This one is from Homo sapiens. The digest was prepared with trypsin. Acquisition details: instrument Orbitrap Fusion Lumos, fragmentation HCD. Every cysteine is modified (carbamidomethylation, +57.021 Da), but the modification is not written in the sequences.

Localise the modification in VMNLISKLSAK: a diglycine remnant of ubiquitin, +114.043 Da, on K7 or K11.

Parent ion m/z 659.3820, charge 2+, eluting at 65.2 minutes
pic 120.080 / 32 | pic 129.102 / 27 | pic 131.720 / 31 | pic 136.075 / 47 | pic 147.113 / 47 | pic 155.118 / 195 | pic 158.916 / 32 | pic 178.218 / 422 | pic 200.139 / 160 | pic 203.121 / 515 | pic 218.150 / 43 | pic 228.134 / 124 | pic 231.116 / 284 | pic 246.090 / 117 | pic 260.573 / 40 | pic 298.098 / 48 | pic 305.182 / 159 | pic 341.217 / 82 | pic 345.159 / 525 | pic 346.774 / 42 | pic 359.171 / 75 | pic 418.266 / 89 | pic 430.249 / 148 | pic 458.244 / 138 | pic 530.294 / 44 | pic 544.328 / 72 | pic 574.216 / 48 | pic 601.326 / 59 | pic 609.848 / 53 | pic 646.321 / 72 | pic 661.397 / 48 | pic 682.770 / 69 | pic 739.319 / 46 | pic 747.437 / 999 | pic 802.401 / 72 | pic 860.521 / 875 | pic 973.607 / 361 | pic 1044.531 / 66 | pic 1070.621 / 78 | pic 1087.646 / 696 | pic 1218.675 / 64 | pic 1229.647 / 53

The modification is assigned to K7: VMNLISK[GG]LSAK. Evidence: y1 at 147.113, y3 at 305.182 and y4 at 418.266. Fits K7. Does not fit K11.

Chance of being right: 99%
Fragment assignments:
129.10: y1-18
147.11: y1
200.14: y2-18
203.12: a2
218.15: y2
228.13: internal NL
231.12: b2
246.09: internal MN
305.18: y3
341.22: internal NLI
345.16: b3
418.27: y4
430.25: a4
458.24: b4
530.29: internal SK[GG]LS
544.33: y9^2+
609.85: y10^2+
747.44: y6
860.52: y7
973.61: y8
1070.62: y9-17
1087.65: y9